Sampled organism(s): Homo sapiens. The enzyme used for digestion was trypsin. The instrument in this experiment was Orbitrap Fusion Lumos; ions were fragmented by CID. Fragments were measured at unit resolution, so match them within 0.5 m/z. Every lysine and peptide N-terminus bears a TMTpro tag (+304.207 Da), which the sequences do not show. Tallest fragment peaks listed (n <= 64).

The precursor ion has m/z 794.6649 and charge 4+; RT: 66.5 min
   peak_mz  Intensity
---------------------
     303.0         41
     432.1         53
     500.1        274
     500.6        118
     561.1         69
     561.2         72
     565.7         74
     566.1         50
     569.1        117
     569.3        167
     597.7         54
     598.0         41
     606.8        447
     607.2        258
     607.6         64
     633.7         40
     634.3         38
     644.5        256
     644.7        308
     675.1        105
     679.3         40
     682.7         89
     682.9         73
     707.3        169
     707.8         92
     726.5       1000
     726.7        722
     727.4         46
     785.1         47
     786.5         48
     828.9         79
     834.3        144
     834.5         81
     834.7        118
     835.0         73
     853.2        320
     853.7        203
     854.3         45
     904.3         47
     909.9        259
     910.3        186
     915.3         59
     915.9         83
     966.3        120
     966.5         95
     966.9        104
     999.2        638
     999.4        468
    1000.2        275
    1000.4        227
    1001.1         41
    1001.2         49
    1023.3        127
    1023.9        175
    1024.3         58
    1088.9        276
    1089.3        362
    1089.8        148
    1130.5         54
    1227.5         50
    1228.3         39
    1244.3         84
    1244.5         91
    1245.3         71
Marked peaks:
303.0	y(2) +QR
432.1	y(3) +E
561.2	y(4) +E
675.1	y(5) +N
999.2	y(8) +PNL
1130.5	y(9) +M
1244.5	y(10) +N
679.3	y(11)++ +L
707.3	b(7)++
853.7	b(9)++ +YE
909.9	b(10)++ +I
966.9	b(11)++ +L
1023.9	b(12)++ +N
1089.3	b(13)++ +M
834.5	b(2)-H2O
Plausible peptides:
1. KDQQSAFYEILNMPNLNEEQR (confident)
Modifications: only the fixed ones
Formula: C126[13C]14H221N33[15N]4O44S
Precursor mass error: +1.3 ppm
Explained intensity: 24%
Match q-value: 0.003
Source protein: Immunoglobulin G-binding protein A (spa, P38507)
Protein's organism: Staphylococcus aureus
Measured neutral mass: 3174.630 Da
Residues whose order the peaks leave open: K1-F7, Y8-E9, P14-L16, Q20-R21